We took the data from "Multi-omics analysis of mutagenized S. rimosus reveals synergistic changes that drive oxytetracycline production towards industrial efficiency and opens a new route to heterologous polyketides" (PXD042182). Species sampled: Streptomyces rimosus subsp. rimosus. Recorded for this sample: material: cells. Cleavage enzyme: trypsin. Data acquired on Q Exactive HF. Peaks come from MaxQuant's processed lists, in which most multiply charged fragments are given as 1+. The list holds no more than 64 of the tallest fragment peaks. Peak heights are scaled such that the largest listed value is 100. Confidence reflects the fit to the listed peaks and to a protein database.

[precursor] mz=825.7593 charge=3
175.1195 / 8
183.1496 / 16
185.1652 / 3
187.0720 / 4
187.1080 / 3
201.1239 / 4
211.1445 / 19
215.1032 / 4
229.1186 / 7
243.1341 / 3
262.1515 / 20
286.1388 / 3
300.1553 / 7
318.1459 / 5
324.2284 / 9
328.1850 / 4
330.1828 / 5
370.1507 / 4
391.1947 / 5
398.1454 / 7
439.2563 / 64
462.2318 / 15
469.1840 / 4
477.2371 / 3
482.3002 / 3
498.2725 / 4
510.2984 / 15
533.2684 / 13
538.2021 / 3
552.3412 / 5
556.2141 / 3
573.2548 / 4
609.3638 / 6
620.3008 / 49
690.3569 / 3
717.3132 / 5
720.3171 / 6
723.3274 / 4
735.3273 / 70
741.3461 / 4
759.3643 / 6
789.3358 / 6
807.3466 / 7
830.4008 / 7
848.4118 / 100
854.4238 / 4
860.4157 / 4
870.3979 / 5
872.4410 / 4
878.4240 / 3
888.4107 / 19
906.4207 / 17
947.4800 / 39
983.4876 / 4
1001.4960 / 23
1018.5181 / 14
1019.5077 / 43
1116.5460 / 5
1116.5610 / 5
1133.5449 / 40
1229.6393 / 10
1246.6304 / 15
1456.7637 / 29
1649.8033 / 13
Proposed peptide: FSLEGGESVIPLLDAVIDSAAESR (prob. 0.99)
Mods: none
Calculated mass: 2474.2540 Da
Error: +0.8 ppm
Intensity explained: 86%
Backbone bonds with an ion: 18 of 23
Taxon: Streptomyces rimosus
Ion assignments: 175.1195 [y1] | 183.1496 [int(IP-CO)] | 187.0720 [int(EG)] | 187.1080 [int(SV)] | 201.1239 [int(SL)] | 211.1445 [int(IP)] | 229.1186 [int(LD)] | 243.1341 [int(LE)] | 262.1515 [y2] | 286.1388 [int(DAV)] | 300.1553 [int(LEG)] | 324.2284 [int(IPL)] | 328.1850 [int(VID)] | 330.1828 [b3-H2O] | 391.1947 [y3] | 439.2563 [int(PLLD)] | 462.2318 [y4] | 477.2371 [b4] | 533.2684 [y5] | 609.3638 [int(PLLDAV)] | 620.3008 [y6] | 717.3132 [y7-H2O] | 720.3171 [b7] | 735.3273 [y7] | 789.3358 [b8-H2O] | 807.3466 [b8] | 830.4008 [y8-H2O] | 848.4118 [y8] | 878.4240 [a9] | 888.4107 [b9-H2O] | 906.4207 [b9] | 947.4800 [y9] | 1001.4960 [b10-H2O] | 1018.5181 [y10] | 1019.5077 [b10] | 1116.5610 [b11] | 1133.5449 [y11] | 1229.6393 [b12] | 1246.6304 [y12] | 1456.7637 [y14]